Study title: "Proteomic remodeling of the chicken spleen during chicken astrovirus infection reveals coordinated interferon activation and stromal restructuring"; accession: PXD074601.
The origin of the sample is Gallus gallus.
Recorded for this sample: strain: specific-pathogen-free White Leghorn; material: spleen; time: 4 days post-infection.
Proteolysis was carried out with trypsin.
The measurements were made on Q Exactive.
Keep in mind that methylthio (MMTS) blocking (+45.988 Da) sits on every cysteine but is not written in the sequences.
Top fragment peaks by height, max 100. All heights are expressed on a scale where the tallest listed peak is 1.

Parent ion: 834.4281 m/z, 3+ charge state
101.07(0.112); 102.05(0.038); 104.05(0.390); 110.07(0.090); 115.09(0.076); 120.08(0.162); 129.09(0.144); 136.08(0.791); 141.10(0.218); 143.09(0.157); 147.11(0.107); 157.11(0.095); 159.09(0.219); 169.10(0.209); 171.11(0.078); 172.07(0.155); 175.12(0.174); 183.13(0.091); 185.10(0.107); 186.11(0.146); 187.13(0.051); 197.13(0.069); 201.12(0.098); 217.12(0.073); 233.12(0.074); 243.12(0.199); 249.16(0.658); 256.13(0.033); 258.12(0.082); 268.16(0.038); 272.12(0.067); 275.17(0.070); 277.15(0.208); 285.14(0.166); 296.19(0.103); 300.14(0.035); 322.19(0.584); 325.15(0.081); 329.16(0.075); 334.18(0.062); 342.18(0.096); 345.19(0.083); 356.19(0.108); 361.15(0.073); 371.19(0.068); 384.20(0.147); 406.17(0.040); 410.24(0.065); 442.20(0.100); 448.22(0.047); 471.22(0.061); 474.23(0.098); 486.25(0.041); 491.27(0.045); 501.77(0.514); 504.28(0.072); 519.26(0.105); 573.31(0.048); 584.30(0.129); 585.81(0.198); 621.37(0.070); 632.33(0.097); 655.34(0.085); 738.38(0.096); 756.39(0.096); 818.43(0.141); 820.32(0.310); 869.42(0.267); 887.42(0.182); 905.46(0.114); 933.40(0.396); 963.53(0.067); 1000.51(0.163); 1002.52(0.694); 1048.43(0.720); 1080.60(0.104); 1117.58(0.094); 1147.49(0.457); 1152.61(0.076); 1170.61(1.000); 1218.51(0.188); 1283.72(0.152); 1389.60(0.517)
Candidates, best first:
1. AAAQELATMLLSMPAPSSVQQQTK [99%]
Elemental formula: C106H181N29O36S2
Theoretical neutral mass: 2500.2665 Da
Precursor mass error: -1.6 ppm
Bonds covered: 14 of 23
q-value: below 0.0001
Organism: Gallus gallus
Residues whose order the peaks leave open: A1-Q4, L11-M13, P14-A15, S18-V19, Q21-T23
Matched peaks:
- imm Q, 101.07
- imm M, 104.05
- y1, 147.11
- int. APS, 256.13
- int. PSS, 272.12
- int. MPA, 300.14
- b4-NH3, 325.15
- b4, 342.18
- int. VQQ, 356.19
- int. QEL, 371.19
- b5, 471.22
- y9++, 501.77
- y4, 504.28
- b6, 584.30
- y11++, 585.81
- y5, 632.33
- b7, 655.34
- b8-H2O, 738.38
- b8, 756.39
- y7, 818.43
- b9-H2O, 869.42
- b9, 887.42
- y8, 905.46
- b10, 1000.51
- y9, 1002.52
- y11-H2O, 1152.61
- y11, 1170.61